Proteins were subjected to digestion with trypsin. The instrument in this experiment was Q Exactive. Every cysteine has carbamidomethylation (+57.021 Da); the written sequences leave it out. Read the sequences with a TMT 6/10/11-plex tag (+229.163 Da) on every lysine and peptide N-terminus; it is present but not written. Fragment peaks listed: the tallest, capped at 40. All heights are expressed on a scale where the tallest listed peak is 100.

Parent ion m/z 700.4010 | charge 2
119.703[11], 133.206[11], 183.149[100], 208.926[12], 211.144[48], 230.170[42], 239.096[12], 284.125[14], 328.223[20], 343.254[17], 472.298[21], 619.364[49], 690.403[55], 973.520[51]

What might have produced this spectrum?
IEFAPADVPLV [very strong]

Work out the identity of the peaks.
183.149 [internal-PL-CO], 211.144 [internal-PL], 230.170 [whole tag], 284.125 [internal-PAD], 328.223 [y3], 343.254 [b1], 472.298 [b2], 619.364 [b3], 690.403 [b4], 973.520 [b7]